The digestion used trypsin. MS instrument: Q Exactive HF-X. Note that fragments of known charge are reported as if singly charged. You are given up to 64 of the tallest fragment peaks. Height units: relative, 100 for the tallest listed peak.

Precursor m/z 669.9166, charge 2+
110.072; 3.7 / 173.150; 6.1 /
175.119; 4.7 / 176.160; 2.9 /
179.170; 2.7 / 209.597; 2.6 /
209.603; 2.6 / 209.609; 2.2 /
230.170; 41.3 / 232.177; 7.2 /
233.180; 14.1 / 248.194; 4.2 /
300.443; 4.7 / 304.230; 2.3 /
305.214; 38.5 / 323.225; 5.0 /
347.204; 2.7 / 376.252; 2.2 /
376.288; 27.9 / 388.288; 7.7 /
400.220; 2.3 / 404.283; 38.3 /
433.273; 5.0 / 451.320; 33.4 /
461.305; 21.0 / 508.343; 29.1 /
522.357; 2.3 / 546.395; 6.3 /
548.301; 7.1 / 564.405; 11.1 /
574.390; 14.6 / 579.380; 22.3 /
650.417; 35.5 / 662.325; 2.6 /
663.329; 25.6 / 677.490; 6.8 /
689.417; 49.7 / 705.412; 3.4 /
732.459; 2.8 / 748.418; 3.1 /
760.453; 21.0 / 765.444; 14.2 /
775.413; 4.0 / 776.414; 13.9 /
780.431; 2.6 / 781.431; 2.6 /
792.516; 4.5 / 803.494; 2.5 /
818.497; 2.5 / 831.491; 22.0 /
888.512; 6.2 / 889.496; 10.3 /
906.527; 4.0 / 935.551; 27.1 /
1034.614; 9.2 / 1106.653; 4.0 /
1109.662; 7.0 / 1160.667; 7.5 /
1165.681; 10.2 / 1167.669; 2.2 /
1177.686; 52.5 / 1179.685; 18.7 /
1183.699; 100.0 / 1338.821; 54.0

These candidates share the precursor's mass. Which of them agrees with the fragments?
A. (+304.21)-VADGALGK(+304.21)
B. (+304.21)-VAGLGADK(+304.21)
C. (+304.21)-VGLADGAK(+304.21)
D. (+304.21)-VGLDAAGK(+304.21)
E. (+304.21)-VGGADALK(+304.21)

D; (+304.21)-VGLDAAGK(+304.21).

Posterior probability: 0.99
Fragment annotation: {"intact tag": 305.214, "a1": 376.288, "b1": 404.283, "y1": 451.320, "b2": 461.305, "y2": 508.343, "a3": 546.395, "b3": 574.390, "y3": 579.380, "y4": 650.417, "b4": 689.417, "a5": 732.459, "y5-NH3": 748.418, "b5": 760.453, "y5": 765.444, "a6": 803.494, "b6": 831.491, "b7": 888.512, "y7": 935.551, "precursor": 1338.821}